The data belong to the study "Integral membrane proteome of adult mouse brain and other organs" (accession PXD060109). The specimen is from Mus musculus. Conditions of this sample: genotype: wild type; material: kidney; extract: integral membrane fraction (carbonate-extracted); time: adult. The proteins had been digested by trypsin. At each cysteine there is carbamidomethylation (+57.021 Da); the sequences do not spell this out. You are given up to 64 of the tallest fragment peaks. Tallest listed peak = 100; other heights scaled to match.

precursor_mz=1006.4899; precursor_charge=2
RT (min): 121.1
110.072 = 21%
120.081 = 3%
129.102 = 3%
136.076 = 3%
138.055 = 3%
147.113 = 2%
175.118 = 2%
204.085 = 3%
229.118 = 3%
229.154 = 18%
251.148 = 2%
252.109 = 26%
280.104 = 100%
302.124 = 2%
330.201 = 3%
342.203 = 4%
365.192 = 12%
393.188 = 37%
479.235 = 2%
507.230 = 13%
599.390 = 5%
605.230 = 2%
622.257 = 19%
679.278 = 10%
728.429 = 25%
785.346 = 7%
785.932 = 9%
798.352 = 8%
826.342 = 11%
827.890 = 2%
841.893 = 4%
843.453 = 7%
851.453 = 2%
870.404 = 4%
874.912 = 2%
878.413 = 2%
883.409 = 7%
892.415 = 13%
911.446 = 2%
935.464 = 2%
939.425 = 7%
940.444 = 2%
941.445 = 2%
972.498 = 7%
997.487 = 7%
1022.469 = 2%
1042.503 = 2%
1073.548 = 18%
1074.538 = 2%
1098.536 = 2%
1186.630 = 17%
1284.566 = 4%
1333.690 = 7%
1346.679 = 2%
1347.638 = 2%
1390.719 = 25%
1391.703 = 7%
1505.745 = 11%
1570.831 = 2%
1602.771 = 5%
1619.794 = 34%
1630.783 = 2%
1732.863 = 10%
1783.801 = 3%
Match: (+27.99)-GGHINDGFLTEDERLTPL
Assignment confidence: 90%
Elemental formula: C87H134N24O31
Monoisotopic mass: 2010.9647 Da
Mass error: +0.3 ppm
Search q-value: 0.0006
Source protein: Collectrin (Cltrn, Q9ESG4)
Protein positions: 205-222
Order not fixed by the main ion series: G1-G2, P17-L18
Annotation:
  280.104 b3
  393.188 b4
  1619.794 y14
  252.109 a3
  728.429 y6
  1390.719 y12
  110.072 H immonium
  622.257 b6
  229.154 y2
  1073.548 y9
  1186.630 y10
  892.415 b16^2
  507.230 b5
  365.192 a4
  826.342 b8
  1505.745 y13
  679.278 b7
  1732.863 y15
  798.352 a8
  939.425 b9
  883.409 b16-H2O^2
  972.498 y8
  997.487 precursor-H2O^2
  785.346 b14^2
  843.453 y7
  1333.690 y11
  1602.771 y14-NH3
  599.390 y5
  841.893 b15^2
  120.081 F immonium
  330.201 y3
  605.230 b6-NH3
  479.235 a5
  935.464 y16^2
  1022.469 b10-H2O
  251.148 HI internal